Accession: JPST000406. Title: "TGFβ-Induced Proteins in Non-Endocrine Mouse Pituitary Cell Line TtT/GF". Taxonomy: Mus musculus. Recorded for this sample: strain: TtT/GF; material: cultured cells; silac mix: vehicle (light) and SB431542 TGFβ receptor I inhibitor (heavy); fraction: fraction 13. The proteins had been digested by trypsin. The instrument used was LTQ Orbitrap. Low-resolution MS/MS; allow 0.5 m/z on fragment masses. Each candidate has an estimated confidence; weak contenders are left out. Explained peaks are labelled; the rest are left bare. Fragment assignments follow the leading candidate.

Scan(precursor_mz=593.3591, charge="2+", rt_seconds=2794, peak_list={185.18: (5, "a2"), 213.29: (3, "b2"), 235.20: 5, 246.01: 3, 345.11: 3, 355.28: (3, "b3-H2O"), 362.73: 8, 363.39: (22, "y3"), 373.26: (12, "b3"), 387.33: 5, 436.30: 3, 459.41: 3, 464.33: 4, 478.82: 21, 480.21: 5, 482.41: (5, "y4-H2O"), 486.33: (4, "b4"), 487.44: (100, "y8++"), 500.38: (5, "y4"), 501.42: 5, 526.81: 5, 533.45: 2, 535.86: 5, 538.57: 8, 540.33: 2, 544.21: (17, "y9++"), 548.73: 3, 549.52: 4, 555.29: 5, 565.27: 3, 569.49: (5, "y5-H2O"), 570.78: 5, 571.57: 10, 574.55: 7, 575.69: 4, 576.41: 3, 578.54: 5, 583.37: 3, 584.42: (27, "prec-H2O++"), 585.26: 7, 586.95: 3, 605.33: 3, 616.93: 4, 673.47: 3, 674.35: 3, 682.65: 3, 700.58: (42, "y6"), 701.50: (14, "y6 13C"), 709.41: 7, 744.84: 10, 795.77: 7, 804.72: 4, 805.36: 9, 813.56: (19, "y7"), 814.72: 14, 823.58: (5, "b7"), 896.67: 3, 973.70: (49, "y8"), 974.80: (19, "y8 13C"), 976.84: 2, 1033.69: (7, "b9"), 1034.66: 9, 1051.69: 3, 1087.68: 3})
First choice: VIC(cam)ILSHPIK(+6) - 99%
Modifications: carbamidomethylation on C3 and a heavy SILAC label on K10 | Intensity explained: 61% | Bonds covered: 7 of 9 | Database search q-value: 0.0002 | Source protein: Rab GDP dissociation inhibitor beta (Gdi2, Q61598) | Protein positions: 300-309 | Organism: Mus musculus | Measured neutral mass: 1184.704 Da